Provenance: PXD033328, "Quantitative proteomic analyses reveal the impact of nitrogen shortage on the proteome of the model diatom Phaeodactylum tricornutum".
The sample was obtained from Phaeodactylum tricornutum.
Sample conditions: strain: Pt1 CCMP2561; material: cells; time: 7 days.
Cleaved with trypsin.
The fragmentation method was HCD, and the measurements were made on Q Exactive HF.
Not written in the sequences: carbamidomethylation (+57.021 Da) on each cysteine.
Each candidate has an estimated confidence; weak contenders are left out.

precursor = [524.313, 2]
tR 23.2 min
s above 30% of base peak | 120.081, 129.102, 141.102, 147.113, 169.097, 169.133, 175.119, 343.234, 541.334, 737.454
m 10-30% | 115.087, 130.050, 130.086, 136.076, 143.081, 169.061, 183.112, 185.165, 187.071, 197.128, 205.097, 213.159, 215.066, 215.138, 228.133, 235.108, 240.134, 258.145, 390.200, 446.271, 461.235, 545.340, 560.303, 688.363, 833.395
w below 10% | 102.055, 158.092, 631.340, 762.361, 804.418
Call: AAPAPVPTPVK
Chance of being right: 99%
Formula: C49H82N12O13
Calculated monoisotopic mass: 1046.6124 Da
Explained intensity: 27%
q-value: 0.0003
Protein's organism: Phaeodactylum tricornutum
Observed mass: 1046.611 Da
Order taken from the database: P5-V6, P7-T8, P9-V10
Fragment annotation: 115.087 = a2 | 129.102 = y1-H2O | 130.086 = y1-NH3 | 143.081 = b2 | 147.113 = y1 | 240.134 = b3 | 343.234 = y3 | 541.334 = y5 | 737.454 = y7